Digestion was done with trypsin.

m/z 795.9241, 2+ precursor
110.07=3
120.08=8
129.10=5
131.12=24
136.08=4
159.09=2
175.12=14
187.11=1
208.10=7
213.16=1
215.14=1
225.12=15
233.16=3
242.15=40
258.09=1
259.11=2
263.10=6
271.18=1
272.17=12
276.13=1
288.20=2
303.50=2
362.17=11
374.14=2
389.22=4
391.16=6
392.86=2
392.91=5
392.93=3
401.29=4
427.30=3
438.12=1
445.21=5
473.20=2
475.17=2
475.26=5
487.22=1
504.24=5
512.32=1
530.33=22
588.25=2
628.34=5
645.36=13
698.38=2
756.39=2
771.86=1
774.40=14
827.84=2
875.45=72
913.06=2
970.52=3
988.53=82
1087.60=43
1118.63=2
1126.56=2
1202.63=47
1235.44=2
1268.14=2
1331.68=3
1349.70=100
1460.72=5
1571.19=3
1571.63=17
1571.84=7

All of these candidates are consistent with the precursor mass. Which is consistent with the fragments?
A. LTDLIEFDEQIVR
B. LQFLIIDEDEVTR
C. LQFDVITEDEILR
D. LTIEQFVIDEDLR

C - LQFDVITEDEILR. The b and y ions that match come to 2 for A, 5 for B, 14 for C and 3 for D.

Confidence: 99%
Peak labels:
| m/z | ion |
|---|---|
| 120.08 | imm. F |
| 175.12 | y1 |
| 213.16 | VI internal |
| 215.14 | IT internal |
| 225.12 | b2-17 |
| 242.15 | b2 |
| 263.10 | FD internal |
| 271.18 | y2-17 |
| 276.13 | QF internal |
| 288.20 | y2 |
| 362.17 | FDV internal |
| 389.22 | b3 |
| 391.16 | QFD internal |
| 401.29 | y3 |
| 475.17 | TEDE internal |
| 475.26 | FDVI internal |
| 487.22 | b4-17 |
| 504.24 | b4 |
| 512.32 | y4-18 |
| 530.33 | y4 |
| 645.36 | y5 |
| 698.38 | b6-18 |
| 756.39 | y6-18 |
| 774.40 | y6 |
| 875.45 | y7 |
| 970.52 | y8-18 |
| 988.53 | y8 |
| 1087.60 | y9 |
| 1202.63 | y10 |
| 1331.68 | y11-18 |
| 1349.70 | y11 |
| 1460.72 | y12-17 |